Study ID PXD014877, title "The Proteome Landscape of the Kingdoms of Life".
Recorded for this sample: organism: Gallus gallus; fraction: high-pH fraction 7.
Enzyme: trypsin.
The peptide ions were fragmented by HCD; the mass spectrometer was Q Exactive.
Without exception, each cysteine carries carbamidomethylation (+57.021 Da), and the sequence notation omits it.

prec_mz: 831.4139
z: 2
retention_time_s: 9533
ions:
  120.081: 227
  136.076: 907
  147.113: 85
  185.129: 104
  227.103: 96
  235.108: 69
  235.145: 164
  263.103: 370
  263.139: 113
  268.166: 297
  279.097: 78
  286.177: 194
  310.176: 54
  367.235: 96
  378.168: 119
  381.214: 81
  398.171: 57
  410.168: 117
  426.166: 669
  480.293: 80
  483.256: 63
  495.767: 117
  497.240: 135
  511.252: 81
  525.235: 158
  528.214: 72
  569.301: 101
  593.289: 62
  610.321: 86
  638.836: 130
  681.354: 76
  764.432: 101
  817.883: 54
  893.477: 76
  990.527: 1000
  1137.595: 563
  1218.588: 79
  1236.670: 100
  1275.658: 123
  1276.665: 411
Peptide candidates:
#1 FDYVFPENGLVAYK - 99%
Mods: none
Elemental formula: C81H112N16O22
Monoisotopic mass: 1660.8137 Da
Intensity explained: 74%
Bonds covered: 9 of 13
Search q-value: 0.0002
Order not shown by the fragments: F1-D2, N8-V11
Fragment ions: 147.113 [y1], 310.176 [y2], 381.214 [y3], 764.432 [y7], 893.477 [y8], 990.527 [y9], 495.767 [y9 2+], 1137.595 [y10], 569.301 [y10 2+], 1236.670 [y11], 263.103 [b2], 426.166 [b3], 525.235 [b4], 610.321 [y11-NH3 2+], 235.108 [a2], 398.171 [a3], 497.240 [a4], 227.103 [int. PE], 235.145 [int. YV-CO], 263.139 [int. YV], 279.097 [int. DY], 378.168 [int. DYV], 511.252 [int. PENGL], 120.081 [immonium F], 136.076 [immonium Y]